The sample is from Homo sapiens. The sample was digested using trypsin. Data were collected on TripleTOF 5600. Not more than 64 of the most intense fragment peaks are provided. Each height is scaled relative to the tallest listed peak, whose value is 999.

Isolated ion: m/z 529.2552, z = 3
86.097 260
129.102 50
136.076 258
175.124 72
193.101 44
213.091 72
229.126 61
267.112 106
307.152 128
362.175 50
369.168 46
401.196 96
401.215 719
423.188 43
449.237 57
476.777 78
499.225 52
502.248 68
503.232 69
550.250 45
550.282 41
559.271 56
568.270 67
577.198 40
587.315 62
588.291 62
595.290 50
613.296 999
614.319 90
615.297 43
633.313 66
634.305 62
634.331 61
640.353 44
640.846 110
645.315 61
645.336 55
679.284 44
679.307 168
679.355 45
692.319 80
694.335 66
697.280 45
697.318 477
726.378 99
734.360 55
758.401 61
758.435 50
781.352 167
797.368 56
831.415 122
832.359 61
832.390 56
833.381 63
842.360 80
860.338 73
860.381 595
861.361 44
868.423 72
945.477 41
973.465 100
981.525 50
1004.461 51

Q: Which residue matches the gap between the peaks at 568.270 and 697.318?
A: Observed difference: 129.048. Matching residue: glutamate (E). Residue mass: 129.043.

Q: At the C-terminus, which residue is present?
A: Residue: arginine (R).

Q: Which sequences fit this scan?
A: HELSTEYIPDPER - 0.99

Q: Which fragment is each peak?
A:
401.215: y3
613.296: y5
307.152: y5++
726.378: y6
267.112: b2
568.270: b5
697.318: b6
860.381: b7
973.465: b8
595.290: y5-H2O
679.307: b6-H2O
832.390: a7
86.097: immonium L/I
136.076: immonium Y

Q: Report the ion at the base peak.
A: The identity of the m/z 613.296 peak is y5: the last 5 residues (PDPER), charge 1+.